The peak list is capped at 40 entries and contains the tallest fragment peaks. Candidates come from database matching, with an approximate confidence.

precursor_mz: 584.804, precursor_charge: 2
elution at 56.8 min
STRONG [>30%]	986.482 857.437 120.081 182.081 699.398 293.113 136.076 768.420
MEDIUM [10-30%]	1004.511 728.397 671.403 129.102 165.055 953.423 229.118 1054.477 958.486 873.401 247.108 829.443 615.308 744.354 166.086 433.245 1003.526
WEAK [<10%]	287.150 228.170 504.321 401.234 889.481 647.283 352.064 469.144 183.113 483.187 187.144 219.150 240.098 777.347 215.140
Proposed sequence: VKYIQQENF
Estimated confidence: 99%
Mods: none
Chemical formula: C54H81N13O16
Monoisotopic mass: 1167.5924 Da
Share of listed intensity explained: 16%
Cleavages seen: 4 of 8
Protein match: Inactive rhomboid protein 2 (RHBDF2, Q6PJF5)
Taxon: Homo sapiens
Measured neutral mass: 1167.593 Da
Order not shown by the fragments: V1-K2, Y3-I4, Q5-E7
Peak assignments:
* 120.081 = immonium F
* 136.076 = immonium Y
* 166.086 = y1
* 228.170 = b2
* 504.321 = b4
* 647.283 = y5-18
* 889.481 = b7
* 1003.526 = b8
Apparently also in the isolation window: LTDRELEEY (2+, m/z 584.28): y1 182.081, b2 215.140, b5 615.308, b6 728.397, b7 857.437, y7 953.423, b8 986.482, y8 1054.477

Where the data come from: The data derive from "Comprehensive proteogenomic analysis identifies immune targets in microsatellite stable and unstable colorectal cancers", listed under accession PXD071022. The sample is from Homo sapiens. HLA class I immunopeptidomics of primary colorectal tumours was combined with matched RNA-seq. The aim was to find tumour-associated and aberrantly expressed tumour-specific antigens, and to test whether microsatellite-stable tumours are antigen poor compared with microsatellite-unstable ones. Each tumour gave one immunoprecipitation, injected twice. Sample conditions: material: primary tumor tissue (colon); clinical group: colorectal adenocarcinoma; extract: HLA class I peptides (W6/32 immunoprecipitation). Measurement was carried out with no protease digestion. The peptides were measured on Orbitrap Ascend.